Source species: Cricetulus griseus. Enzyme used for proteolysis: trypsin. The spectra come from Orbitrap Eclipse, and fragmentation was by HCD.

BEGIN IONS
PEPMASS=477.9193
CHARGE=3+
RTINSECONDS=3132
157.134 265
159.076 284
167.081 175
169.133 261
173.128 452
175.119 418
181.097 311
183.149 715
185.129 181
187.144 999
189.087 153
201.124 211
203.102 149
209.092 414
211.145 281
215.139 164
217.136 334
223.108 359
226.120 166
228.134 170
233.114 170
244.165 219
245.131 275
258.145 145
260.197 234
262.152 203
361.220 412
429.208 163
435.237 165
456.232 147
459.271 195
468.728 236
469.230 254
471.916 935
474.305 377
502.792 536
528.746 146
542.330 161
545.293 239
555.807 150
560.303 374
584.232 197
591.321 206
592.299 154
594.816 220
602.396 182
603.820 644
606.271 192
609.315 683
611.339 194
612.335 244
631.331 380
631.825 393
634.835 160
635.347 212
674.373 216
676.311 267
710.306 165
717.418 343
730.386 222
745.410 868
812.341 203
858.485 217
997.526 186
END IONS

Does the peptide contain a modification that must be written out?
No, none.

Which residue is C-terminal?
Arginine, i.e. R.

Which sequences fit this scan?
* QPSDSSIDKLVSR, probability 0.99

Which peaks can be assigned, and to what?
175.12 (y(1)), 262.15 (y(2)), 361.22 (y(3)), 474.31 (y(4)), 602.40 (y(5)), 717.42 (y(6)), 459.27 (y(8)^2+), 502.79 (y(9)^2+), 560.30 (y(10)^2+), 603.82 (y(11)^2+), 226.12 (b(2)), 594.82 (y(11)-H2O^2+), 209.09 (b(2)-NH3), 584.23 (b(6)-H2O), 812.34 (b(8)-H2O), 471.92 (p-H2O^3+)

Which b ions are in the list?
b2.